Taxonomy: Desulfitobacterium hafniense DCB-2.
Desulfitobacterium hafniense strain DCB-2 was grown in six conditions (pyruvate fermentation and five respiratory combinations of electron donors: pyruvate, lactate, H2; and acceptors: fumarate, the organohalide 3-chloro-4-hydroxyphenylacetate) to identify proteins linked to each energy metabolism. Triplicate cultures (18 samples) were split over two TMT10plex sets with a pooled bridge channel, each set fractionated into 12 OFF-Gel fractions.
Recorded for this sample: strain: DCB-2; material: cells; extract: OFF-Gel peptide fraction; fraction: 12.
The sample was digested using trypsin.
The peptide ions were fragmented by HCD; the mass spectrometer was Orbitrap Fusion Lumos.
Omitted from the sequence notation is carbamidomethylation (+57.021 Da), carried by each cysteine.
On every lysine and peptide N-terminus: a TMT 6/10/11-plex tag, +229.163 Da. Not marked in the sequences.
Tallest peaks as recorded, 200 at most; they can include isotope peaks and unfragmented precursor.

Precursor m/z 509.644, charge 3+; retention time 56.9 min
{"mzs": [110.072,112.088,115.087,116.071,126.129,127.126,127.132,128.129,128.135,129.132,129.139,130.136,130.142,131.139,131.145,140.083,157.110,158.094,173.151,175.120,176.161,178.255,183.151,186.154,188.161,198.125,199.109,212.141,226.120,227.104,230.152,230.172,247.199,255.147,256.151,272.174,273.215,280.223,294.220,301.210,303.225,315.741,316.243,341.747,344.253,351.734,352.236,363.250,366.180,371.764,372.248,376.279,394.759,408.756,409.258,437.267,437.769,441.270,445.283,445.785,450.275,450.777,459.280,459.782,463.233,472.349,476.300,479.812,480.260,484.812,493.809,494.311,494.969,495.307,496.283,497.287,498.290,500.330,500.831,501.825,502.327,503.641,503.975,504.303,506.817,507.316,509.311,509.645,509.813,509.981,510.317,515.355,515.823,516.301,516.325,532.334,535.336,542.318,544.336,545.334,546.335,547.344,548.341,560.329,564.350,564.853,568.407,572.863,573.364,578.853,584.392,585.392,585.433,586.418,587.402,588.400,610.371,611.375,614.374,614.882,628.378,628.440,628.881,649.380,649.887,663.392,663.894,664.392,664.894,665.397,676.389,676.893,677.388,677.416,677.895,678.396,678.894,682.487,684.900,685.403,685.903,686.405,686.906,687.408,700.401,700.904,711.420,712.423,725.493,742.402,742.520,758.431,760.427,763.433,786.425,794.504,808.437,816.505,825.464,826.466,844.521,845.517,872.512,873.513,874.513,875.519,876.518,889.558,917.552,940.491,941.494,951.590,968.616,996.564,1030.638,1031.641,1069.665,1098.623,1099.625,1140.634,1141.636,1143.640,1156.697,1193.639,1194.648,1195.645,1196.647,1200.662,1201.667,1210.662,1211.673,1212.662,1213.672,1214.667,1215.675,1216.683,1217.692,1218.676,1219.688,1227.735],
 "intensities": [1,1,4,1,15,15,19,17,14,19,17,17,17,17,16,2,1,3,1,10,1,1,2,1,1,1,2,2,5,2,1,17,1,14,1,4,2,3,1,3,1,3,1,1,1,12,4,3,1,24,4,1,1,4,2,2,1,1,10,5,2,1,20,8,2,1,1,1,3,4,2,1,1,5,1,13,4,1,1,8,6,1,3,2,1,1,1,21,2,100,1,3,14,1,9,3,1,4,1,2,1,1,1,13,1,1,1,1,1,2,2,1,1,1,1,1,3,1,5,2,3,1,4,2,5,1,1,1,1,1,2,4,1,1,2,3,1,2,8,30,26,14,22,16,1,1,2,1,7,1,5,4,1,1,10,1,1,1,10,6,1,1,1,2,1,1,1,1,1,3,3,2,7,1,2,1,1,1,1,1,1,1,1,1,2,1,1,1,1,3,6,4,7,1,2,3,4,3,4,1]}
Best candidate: KDNTLPQPR (almost certain, 99%)
Modified residues: only the fixed ones
Formula: C61[13C]8H117N17[15N]2O19
Intensity explained: 43%
Bond coverage: 8 of 8
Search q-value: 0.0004
Protein: Serine-type D-Ala-D-Ala carboxypeptidase (Dhaf_2745, B8FWF9)
Species: Desulfitobacterium hafniense
Neutral mass: 1525.910 Da
Order not fixed by the main ion series: none
Matched peaks: [(175.12, "y1"), (272.17, "y2"), (497.29, "y4"), (610.37, "y5"), (711.42, "y6"), (825.46, "y7"), (940.49, "y8"), (294.22, "b1 2+"), (351.73, "b2 2+"), (816.51, "b3"), (408.76, "b3 2+"), (917.55, "b4"), (459.28, "b4 2+"), (1030.64, "b5"), (515.82, "b5 2+"), (564.35, "b6 2+"), (628.38, "b7 2+"), (157.11, "y1-H2O"), (158.09, "y1-NH3"), (255.15, "y2-NH3"), (480.26, "y4-NH3"), (808.44, "y7-NH3"), (450.28, "b4-H2O 2+"), (506.82, "b5-H2O 2+"), (889.56, "a4"), (503.64, "precursor-H2O 3+"), (509.65, "precursor 3+"), (112.09, "Imm-R-NH3"), (230.17, "intact tag"), (126.13, "tag reporter"), (127.13, "tag reporter"), (127.13, "tag reporter"), (128.13, "tag reporter"), (128.14, "tag reporter"), (129.13, "tag reporter"), (129.14, "tag reporter"), (130.14, "tag reporter"), (130.14, "tag reporter"), (131.14, "tag reporter"), (131.15, "tag reporter"), (256.15, "y2-NH3 isotope"), (352.24, "b2 2+ isotope"), (409.26, "b3 2+ isotope"), (450.78, "b4-H2O 2+ isotope"), (459.78, "b4 2+ isotope"), (498.29, "y4 isotope"), (516.33, "b5 2+ isotope"), (564.85, "b6 2+ isotope"), (611.38, "y5 isotope"), (628.88, "b7 2+ isotope"), (712.42, "y6 isotope"), (826.47, "y7 isotope"), (941.49, "y8 isotope"), (1031.64, "b5 isotope")]